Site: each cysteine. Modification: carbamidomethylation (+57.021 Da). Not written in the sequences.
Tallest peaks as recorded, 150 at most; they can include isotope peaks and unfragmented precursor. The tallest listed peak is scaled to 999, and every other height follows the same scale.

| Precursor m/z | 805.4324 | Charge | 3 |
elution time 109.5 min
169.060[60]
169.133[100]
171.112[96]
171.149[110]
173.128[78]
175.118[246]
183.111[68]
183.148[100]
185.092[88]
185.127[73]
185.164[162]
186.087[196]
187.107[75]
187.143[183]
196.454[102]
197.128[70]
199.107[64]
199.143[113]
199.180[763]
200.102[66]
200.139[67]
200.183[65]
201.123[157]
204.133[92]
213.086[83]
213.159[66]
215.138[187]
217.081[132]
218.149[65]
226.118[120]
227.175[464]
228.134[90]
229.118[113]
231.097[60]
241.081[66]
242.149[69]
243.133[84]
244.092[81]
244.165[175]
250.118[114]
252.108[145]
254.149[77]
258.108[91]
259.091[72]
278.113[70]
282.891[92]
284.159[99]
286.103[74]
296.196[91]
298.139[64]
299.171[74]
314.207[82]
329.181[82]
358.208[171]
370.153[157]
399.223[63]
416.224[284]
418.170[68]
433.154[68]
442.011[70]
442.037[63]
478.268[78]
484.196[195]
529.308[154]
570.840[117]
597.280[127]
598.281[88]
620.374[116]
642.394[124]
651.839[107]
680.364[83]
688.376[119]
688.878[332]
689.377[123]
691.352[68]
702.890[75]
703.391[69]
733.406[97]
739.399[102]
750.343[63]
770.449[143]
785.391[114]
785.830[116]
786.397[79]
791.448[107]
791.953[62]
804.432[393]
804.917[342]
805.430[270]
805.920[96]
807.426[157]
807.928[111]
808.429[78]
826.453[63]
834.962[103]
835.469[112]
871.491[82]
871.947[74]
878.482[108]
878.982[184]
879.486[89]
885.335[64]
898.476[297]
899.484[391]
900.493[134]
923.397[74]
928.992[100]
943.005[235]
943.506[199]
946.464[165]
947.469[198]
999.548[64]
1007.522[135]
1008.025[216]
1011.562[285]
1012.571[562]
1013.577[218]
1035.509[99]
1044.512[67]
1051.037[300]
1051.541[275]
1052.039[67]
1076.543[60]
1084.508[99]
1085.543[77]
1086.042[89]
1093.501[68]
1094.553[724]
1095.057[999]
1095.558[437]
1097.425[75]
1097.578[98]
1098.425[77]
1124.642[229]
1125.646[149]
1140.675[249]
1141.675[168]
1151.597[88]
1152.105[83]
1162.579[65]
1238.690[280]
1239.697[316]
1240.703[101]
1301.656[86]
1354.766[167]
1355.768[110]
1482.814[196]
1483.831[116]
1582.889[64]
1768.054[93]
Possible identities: {"LLSSEESSVQDVKLEQILGPSR": "99%"}
Calculated monoisotopic mass: 2413.2700 Da
Error: +2.2 ppm
Bond coverage: 18 of 21
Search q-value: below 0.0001
Source protein: Chromodomain-helicase-DNA-binding protein 1-like (CHD1L, A0A671WCL4)
Precursor neutral mass: 2413.275 Da
Stretches of unproven order: G19-S21
What each peak is: y(1) at 175.118, a(2) at 199.180, y(4)-NH3^2 at 200.102, a(2) 13C at 200.183, b(2) at 227.175, b(3)-H2O at 296.196, b(3) at 314.207, y(4) at 416.224, SSEE internal at 433.154, y(5) at 529.308, y(10)^2 at 570.840, y(11)^2 at 620.374, y(6) at 642.394, y(13)-NH3^2 at 733.406, y(7) at 770.449, y(14)^2 at 791.448, y(14)^2 13C at 791.953, precursor^3 at 805.430, y(15)-NH3^2 at 826.453, y(15)^2 at 834.962, y(15)^2 13C at 835.469, y(16)^2 at 878.482, y(16)^2 13C at 878.982, y(16)^2 13C2 at 879.486, y(8) at 899.484, y(8) 13C at 900.493, y(17)^2 at 943.005, y(17)^2 13C at 943.506, y(18)^2 at 1007.522, y(18)^2 13C at 1008.025, y(9) at 1012.571, y(9) 13C at 1013.577, y(19)^2 at 1051.037, y(19)^2 13C at 1051.541, y(19)^2 13C2 at 1052.039, y(20)-H2O^2 at 1085.543, y(20)-H2O^2 13C at 1086.042, y(20)^2 at 1094.553, y(20)^2 13C at 1095.057, y(20)^2 13C2 at 1095.558, y(10) at 1140.675, y(10) 13C at 1141.675, y(12) at 1354.766, y(12) 13C at 1355.768, y(13) at 1482.814

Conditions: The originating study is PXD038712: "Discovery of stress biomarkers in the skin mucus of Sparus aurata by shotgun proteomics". Sample origin: Sparus aurata. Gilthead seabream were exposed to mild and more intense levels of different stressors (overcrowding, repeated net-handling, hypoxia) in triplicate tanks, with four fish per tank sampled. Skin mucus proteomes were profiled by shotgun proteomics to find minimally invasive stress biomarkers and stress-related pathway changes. Recorded for this sample: material: skin mucus; treatment: hypoxia. Protein digestion was performed with trypsin. What were the spectra measured on? Q Exactive.